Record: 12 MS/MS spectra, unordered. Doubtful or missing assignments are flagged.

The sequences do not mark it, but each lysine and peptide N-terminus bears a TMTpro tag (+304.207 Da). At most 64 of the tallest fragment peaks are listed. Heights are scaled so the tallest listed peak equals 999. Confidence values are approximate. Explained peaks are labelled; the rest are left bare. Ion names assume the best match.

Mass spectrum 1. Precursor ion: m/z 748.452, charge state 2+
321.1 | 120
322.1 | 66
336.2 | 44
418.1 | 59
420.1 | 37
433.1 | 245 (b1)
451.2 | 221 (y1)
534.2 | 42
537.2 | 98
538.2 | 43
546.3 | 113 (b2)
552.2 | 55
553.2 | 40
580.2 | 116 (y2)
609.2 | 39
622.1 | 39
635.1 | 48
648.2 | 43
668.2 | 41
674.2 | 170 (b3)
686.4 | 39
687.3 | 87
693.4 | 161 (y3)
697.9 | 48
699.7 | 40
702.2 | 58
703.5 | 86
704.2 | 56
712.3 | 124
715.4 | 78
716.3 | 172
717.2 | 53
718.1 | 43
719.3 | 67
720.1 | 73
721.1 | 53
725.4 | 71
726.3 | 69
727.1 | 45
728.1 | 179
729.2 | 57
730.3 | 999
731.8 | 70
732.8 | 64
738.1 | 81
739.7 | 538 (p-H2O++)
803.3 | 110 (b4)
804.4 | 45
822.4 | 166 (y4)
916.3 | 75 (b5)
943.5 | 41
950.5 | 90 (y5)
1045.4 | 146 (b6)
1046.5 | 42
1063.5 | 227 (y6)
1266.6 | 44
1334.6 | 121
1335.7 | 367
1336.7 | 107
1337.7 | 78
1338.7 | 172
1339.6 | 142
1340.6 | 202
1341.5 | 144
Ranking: {"QLQELEK": "secure"}
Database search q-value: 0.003

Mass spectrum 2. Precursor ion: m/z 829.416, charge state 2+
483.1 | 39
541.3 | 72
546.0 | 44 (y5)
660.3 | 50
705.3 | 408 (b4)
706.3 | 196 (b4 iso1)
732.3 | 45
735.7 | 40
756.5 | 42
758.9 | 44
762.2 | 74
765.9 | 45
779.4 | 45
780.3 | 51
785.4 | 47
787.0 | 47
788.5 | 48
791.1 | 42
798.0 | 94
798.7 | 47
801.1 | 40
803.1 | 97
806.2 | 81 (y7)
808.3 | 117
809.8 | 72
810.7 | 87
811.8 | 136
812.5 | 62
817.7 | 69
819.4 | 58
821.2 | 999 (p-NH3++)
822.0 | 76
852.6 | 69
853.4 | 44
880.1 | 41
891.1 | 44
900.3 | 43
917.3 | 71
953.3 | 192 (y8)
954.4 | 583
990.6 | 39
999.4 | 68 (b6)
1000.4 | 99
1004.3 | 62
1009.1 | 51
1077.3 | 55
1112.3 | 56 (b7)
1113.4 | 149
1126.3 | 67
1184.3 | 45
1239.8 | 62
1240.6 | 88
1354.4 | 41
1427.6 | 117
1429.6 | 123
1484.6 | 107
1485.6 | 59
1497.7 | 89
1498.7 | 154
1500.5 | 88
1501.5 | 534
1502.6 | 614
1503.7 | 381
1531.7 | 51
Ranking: {"NNGDFFIANEGR": "probable"}
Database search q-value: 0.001
Protein: Microspherule protein 1 (MCRS1, Q96EZ8)

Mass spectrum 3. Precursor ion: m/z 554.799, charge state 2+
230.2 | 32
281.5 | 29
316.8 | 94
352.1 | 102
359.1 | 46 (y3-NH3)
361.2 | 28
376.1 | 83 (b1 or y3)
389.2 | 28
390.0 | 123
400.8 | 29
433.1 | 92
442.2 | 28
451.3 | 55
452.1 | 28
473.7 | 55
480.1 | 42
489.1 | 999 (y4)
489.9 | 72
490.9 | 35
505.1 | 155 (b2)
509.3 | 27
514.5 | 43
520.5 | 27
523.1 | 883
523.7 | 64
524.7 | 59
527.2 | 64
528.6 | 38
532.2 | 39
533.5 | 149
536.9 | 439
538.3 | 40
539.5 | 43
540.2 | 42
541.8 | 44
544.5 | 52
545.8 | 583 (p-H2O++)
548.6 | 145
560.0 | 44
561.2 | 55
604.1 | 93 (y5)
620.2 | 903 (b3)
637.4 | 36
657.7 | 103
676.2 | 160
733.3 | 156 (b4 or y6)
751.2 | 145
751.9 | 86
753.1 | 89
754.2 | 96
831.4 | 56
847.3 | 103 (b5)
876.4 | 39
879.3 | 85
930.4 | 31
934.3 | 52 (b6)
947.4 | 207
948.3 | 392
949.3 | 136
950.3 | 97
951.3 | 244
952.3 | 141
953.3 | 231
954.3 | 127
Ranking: {"AEDLNSR": "probable"}
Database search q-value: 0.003
Protein: Transmembrane emp24 domain-containing protein 3 (TMED3, Q9Y3Q3)

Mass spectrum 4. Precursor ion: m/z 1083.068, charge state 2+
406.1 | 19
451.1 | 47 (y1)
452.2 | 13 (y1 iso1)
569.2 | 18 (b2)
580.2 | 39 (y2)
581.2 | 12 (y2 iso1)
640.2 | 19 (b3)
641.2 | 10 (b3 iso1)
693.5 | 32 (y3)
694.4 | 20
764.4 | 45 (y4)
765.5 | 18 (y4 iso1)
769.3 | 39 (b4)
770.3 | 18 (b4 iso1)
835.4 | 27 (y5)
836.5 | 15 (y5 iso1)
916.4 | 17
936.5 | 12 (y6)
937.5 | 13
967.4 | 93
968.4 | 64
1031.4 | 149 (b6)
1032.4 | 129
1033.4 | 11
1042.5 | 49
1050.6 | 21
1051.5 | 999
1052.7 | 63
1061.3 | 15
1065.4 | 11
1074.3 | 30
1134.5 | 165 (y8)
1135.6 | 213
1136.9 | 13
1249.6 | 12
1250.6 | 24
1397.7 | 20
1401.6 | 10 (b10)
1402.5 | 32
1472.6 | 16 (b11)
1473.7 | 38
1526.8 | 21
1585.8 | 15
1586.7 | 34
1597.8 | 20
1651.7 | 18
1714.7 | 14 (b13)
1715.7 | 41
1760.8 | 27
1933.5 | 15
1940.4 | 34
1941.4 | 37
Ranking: {"TYAEM(+15.99)DPTTAALEK": "secure"}
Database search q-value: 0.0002
Protein: Histone acetyltransferase KAT8 (KAT8, Q9H7Z6)

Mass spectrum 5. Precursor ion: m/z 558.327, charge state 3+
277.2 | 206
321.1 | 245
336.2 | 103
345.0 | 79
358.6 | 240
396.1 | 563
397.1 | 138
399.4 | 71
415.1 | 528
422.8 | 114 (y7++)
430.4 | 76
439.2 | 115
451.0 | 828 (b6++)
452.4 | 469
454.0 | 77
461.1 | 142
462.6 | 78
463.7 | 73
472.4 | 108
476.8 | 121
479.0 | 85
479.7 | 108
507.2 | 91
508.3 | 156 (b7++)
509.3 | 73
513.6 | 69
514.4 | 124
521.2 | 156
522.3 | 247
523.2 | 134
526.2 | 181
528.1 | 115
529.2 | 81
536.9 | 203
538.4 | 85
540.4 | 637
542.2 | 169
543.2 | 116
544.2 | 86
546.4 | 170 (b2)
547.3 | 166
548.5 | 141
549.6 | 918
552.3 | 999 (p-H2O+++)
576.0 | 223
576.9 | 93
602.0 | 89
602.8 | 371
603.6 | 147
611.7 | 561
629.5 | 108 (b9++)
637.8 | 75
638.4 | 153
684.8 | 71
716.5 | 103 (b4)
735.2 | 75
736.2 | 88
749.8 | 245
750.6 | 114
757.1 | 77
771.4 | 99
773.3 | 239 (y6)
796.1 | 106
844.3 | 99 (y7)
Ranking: {"LQAVLADNQQLR": "probable"}
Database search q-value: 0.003
Protein: Cyclic AMP-dependent transcription factor ATF-6 beta (ATF6B, Q99941)

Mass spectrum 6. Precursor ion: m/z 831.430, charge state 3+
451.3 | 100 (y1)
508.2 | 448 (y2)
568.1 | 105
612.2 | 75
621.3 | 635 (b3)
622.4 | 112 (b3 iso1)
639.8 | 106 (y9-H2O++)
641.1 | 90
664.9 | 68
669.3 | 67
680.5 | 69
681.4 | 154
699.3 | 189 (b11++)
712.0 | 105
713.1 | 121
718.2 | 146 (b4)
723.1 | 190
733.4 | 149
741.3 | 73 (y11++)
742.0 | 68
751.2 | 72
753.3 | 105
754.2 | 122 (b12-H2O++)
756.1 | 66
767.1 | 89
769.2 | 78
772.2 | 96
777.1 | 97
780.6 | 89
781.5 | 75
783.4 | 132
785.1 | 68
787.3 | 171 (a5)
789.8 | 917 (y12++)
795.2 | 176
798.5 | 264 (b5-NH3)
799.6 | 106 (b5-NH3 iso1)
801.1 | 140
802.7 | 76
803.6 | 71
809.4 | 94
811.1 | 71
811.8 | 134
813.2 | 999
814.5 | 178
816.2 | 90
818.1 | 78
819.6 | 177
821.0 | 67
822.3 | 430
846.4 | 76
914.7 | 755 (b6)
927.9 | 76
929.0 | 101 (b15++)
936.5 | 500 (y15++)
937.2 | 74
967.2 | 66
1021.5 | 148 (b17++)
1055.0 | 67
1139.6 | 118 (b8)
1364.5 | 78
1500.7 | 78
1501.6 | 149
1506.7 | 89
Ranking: {"TSQPPVPQGEAEEDSQGK": "secure"}
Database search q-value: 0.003
Protein: General transcription factor 3C polypeptide 1 (GTF3C1, Q12789)

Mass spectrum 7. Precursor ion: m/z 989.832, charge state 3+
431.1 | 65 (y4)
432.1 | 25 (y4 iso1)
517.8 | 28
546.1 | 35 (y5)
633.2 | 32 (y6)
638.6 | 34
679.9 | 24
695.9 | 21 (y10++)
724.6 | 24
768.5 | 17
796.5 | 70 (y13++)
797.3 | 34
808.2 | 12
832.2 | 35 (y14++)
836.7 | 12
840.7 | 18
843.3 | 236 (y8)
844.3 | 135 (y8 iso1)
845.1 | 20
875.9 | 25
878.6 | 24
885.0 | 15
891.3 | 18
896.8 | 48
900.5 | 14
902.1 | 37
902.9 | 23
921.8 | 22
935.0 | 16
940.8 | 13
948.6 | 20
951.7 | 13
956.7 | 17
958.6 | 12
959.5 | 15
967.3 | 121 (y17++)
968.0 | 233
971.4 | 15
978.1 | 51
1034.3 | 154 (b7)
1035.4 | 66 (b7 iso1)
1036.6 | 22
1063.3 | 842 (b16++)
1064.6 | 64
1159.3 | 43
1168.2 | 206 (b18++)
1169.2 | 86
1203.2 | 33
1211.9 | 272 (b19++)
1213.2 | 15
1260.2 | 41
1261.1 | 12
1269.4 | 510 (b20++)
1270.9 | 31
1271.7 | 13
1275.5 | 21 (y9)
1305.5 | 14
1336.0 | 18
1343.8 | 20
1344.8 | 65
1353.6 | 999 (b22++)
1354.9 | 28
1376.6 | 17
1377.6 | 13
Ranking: {"ENGSDNLPSSAGSGDKPLSDPAPF": "secure"}
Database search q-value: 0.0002
Protein: Tumor protein D54 (TPD52L2, O43399)

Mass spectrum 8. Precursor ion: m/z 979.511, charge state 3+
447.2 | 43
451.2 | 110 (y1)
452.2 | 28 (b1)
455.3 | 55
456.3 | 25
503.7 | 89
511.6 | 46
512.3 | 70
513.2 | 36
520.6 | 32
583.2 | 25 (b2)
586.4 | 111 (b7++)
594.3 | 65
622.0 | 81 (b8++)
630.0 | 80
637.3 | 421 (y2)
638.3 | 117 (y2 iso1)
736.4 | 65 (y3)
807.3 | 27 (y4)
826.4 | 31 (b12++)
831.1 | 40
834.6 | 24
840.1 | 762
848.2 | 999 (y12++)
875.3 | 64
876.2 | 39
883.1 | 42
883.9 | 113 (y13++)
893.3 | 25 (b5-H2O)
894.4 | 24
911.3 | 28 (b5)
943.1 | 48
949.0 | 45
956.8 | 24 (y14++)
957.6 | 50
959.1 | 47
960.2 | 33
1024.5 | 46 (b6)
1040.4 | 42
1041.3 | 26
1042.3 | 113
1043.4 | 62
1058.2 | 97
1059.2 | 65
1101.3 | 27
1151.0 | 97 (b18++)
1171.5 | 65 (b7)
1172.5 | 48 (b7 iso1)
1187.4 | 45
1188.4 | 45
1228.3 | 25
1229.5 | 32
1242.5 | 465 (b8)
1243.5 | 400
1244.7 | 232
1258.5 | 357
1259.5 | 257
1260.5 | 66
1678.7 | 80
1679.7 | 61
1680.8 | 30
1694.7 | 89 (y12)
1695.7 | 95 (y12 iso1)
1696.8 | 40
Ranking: {"FMVQTIFAPPNTSDM(+15.99)EAVWK": "probable"}
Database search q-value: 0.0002
Protein: Vesicle-associated membrane protein-associated protein A (VAPA, Q9P0L0)

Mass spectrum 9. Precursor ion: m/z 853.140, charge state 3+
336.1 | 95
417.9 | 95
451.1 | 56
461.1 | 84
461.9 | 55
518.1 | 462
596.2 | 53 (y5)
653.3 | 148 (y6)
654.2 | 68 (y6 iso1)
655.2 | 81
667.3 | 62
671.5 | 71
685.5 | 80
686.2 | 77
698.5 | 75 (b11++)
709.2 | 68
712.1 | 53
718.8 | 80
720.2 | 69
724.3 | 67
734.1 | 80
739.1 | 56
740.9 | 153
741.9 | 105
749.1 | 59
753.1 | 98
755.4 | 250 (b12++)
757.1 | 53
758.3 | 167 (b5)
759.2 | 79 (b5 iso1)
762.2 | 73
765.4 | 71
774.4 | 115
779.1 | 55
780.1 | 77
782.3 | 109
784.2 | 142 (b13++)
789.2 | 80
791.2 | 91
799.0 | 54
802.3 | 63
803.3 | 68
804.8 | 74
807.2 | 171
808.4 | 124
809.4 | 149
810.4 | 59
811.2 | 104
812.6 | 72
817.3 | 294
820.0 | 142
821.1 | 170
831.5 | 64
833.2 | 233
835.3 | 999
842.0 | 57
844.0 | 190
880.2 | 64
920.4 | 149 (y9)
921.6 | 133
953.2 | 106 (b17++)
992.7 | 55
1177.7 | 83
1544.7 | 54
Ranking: {"VSPGLPSPNLENGAPAVGPVQPR": "uncertain"}

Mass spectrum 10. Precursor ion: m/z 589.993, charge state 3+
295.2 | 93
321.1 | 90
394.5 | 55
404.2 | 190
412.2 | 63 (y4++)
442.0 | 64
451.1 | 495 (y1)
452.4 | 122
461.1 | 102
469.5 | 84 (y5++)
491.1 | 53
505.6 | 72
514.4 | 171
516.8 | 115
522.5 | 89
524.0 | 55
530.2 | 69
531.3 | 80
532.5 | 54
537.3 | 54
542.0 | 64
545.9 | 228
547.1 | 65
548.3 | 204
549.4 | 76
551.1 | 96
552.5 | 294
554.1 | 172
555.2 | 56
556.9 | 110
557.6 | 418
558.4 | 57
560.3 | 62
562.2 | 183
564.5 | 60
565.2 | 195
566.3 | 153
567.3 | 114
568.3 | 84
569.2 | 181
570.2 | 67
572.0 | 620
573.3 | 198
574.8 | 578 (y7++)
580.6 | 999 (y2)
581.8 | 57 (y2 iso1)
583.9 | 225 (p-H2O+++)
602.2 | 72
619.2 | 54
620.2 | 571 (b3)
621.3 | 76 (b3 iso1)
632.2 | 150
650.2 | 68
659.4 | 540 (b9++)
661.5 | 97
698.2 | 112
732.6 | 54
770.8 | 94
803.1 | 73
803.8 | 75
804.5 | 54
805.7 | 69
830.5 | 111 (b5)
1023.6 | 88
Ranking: {"ESVPLDDQEK": "probable"}
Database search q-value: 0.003
Protein: GPI-anchor transamidase component PIGS (PIGS, Q96S52)

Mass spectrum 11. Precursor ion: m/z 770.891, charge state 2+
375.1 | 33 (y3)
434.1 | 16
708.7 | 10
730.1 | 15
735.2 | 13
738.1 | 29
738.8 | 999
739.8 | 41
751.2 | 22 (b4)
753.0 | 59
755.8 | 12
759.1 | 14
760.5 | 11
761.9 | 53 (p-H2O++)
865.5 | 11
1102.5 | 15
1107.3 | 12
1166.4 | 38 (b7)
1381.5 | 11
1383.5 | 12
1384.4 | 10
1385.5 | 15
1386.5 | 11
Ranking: {"EM(+15.99)VANWDSLR": "probable"}
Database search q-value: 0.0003
Protein: Leucine--tRNA ligase, cytoplasmic (LARS1, Q9P2J5)

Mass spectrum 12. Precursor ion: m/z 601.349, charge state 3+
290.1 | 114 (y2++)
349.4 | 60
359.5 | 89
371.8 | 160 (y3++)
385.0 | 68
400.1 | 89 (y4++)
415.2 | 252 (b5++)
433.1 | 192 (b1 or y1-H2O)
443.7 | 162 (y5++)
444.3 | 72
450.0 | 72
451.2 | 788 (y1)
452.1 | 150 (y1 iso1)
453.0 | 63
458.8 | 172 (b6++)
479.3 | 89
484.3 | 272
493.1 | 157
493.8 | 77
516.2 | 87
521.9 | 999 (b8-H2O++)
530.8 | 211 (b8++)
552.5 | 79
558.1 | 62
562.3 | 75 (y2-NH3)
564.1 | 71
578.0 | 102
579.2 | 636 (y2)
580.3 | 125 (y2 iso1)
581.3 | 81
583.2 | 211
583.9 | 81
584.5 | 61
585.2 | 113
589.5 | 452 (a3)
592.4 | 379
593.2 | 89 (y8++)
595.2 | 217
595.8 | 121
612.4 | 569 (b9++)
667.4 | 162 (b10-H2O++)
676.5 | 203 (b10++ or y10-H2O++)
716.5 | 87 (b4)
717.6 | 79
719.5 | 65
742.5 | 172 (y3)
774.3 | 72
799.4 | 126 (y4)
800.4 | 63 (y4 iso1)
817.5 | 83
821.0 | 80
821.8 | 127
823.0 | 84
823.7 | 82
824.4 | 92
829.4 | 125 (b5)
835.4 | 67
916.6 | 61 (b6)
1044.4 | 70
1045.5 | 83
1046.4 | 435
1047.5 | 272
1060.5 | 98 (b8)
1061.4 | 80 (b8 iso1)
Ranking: {"QPSVLSSGYQK": "secure"}
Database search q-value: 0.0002
Protein: Torsin-1A-interacting protein 1 (TOR1AIP1, Q5JTV8)

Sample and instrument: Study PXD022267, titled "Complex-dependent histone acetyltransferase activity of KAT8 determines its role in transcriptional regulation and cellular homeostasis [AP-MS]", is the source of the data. Sample: Homo sapiens. The study examines how the acetyltransferase KAT8 acts within the NSL and MSL complexes in human cells. For this interactome part, FLAG-tagged NSL complex members (KANSL2, KANSL3, KAT8) were immunoprecipitated from THP-1 cells and compared with parental THP-1 cells, four replicates each, multiplexed with TMTpro. The sample: strain: THP-1; material: cells, anti-FLAG immunoprecipitate; treatment: anti-FLAG pull-down; mixed bait: parental, FLAG-KANSL2, FLAG-KANSL3, FLAG-KAT8. Cleavage enzyme: trypsin. These are CID spectra acquired on Orbitrap Fusion Lumos. Fragments were measured at unit resolution, so match them within 0.5 m/z.